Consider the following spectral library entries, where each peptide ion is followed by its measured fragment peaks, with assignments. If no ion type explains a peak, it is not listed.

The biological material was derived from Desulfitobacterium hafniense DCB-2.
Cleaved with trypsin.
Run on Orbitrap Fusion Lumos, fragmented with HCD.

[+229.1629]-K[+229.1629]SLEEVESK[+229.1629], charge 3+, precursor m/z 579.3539
102.055	14	imm. E
230.171	100	tag ion
294.219	9	b1 2+
337.735	17	b2 2+
376.277	55	y1
394.277	16	b3 2+
458.799	48	b4 2+
463.310	52	y2
523.321	73	b5 2+
572.855	22	b6 2+
573.356	35	prec-H2O 3+
573.685	42	prec-NH3 3+
587.431	9	b1
592.353	57	y3
637.377	25	b7 2+
637.878	28	b7 2+ isotope
691.421	33	y4
820.465	23	y5
916.591	13	b4
949.508	21	y6
1017.640	8	a5
1045.634	25	b5
1144.703	8	b6
1149.623	16	y8
1273.744	9	b7
1274.748	11	b7 isotope
Confidence: 0.99

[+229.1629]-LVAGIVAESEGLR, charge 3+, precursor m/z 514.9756
102.056	5	imm. E
143.119	7	internal VA-CO
158.093	7	y1-NH3
171.114	5	internal VA
173.093	4	internal AE-CO
175.120	19	y1
187.073	2	internal EG
199.073	2	internal ES-H2O
201.088	5	internal AE
217.083	2	internal ES
230.172	15	tag ion
271.178	2	y2-NH3
274.105	4	internal SEG
315.262	8	a1
328.200	5	y3-NH3
343.257	21	b1
345.227	17	y3
414.331	2	a2
442.326	14	b2
456.260	2	y4-H2O
474.270	6	y4
513.364	17	b3
542.390	2	a4
561.303	30	y5
570.385	100	b4
655.475	20	a5
672.335	6	y6-H2O
683.470	60	b5
690.346	27	y6
743.373	3	y7-H2O
761.383	47	y7
782.539	9	b6
853.577	2	b7
860.452	11	y8
Confidence: 0.99

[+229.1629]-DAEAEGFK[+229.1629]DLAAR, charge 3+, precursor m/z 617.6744
120.081	11	imm. F
158.093	12	y1-NH3
175.120	55	y1
201.088	6	internal AE
229.131	12	y2-NH3
230.171	53	tag ion
246.157	7	y2
300.168	7	y3-NH3
317.195	8	y3
345.199	31	b1
388.242	8	a2
416.237	13	b2
430.279	85	y4
473.295	6	internal K[+229.1629]D
517.285	9	a3
545.280	39	b3
545.308	6	y5
553.833	19	y8 2+
612.006	8	prec-NH3 3+
653.869	12	y10 2+
654.371	17	y10 2+ isotope
677.386	14	internal GFK[+229.1629]D
711.373	75	b9 2+
711.875	100	b9 2+ isotope
717.366	6	a5
745.361	23	b5
753.914	22	y12 2+
767.916	12	b10 2+
768.417	23	b10 2+ isotope
802.382	17	b6
803.434	13	b11 2+
949.452	8	b7
1106.657	5	y8
Confidence: 0.99

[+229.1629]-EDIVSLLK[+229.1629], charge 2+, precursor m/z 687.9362
201.124	3	internal SL
230.171	57	tag ion
331.219	13	a1
359.214	18	b1
376.277	49	y1
474.242	100	b2
489.362	23	y2
559.331	9	a3
587.326	39	b3
602.446	13	y3
678.931	5	prec-H2O 2+
745.432	5	a5
755.416	16	b5-H2O
773.427	33	b5
788.547	19	y5
858.517	7	a6
868.501	13	b6-H2O
886.511	20	b6
901.631	18	y6
999.595	14	b7
1016.658	10	y7
Confidence: 0.99